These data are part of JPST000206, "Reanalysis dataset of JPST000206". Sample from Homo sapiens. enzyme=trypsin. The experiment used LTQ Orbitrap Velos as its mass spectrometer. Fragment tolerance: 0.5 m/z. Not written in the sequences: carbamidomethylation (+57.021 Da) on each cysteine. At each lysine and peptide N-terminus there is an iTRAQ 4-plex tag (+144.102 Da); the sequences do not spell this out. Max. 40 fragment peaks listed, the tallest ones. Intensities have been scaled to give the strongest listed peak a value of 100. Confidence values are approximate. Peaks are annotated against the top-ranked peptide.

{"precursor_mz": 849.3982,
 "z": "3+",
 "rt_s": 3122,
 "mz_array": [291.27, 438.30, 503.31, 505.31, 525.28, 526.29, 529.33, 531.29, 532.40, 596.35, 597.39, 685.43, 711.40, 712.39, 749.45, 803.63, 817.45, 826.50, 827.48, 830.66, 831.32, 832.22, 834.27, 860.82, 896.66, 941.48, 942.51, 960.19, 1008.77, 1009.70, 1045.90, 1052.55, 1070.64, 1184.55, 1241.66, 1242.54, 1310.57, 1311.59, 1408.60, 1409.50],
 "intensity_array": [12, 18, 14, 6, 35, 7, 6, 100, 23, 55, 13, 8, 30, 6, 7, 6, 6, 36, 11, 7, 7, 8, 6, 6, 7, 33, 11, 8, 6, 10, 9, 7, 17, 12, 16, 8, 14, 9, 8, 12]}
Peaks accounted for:
* 291.27 = y(1) +K
* 438.30 = y(2) +F
* 525.28 = y(3) +S
* 596.35 = y(4) +A
* 711.40 = y(5) +D
* 826.50 = y(6) +D
* 941.48 = y(7) +D
* 1070.64 = y(8) +E
* 1184.55 = y(9) +N
* 1241.66 = y(10) +G
* 1408.60 = y(11) +S[Phospho]
* 960.19 = y(16)^2
* 1008.77 = y(17)^2 +P
* 531.29 = b(2) +NK
* 685.43 = b(4) +PG
* 896.66 = b(6) +PN
* 1009.70 = b(7) +I
* 505.31 = b(7)^2
* 803.63 = b(12)^2
* 860.82 = b(13)^2 +D
* 1052.55 = y(8)-18
* 1310.57 = y(11)-98
* 1045.90 = b(17)-18^2
* 503.31 = a(2)
* 526.29 = y(3) iso1
* 532.40 = b(2) iso1
* 597.39 = y(4) iso1
* 712.39 = y(5) iso1
* 827.48 = y(6) iso1
* 942.51 = y(7) iso1
* 1242.54 = y(10) iso1
* 1311.59 = y(11)-98 iso1
Proposed peptide: NKPGPNIES[Phospho]GNEDDDASFK
Certainty: confident
Modifications: phosphorylation on S9 | Molecular formula: C96[13C]9H165N27[15N]3O41P | Theoretical neutral mass: 2545.1699 Da | Error: +1.1 ppm | Explained intensity: 91% | Protein match: Eukaryotic translation initiation factor 5B (EIF5B, O60841) | Protein positions: 206-224 | Protein's organism: Homo sapiens | Observed mass: 2545.173 Da